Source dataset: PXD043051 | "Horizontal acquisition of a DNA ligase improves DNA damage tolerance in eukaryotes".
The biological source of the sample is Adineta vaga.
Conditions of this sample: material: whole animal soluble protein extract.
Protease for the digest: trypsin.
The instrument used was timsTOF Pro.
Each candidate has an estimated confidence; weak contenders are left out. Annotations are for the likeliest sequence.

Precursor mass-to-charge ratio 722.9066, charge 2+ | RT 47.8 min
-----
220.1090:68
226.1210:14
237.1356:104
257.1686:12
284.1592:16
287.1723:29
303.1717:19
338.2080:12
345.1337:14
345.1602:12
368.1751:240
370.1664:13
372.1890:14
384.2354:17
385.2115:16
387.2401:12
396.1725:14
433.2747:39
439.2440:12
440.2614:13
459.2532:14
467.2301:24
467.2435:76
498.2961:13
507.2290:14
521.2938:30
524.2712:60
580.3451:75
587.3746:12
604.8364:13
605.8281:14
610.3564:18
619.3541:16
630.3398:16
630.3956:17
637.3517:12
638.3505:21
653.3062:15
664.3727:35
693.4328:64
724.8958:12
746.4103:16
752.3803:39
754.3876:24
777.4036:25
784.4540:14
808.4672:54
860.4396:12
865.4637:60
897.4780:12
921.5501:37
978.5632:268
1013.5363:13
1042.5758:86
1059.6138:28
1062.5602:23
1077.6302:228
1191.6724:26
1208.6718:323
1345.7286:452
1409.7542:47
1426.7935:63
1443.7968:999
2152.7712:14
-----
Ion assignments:
y4 433.2747
y5 +F 580.3451
y6 +I 693.4328
y7 +D 808.4672
y8 +I 921.5501
y9 +G 978.5632
y10 +V 1077.6302
y11 +M 1208.6718
y11^2 604.8364
y12 +H 1345.7286
b2 +VH 237.1356
b3 +M 368.1751
b4 +V 467.2435
b5 +G 524.2712
b6 +I 637.3517
b7 +D 752.3803
b8 +I 865.4637
y6-18^2 338.2080
y10-18 1059.6138
y12-18^2 664.3727
int(TGK) 287.1723
int(VGID) 385.2115
Matches:
#1 VHMVGIDIFTGKK (prob. 99%)
Modifications: none
Formula: C66H109N17O17S
Calculated monoisotopic mass: 1443.7908 Da
Matched intensity: 55%
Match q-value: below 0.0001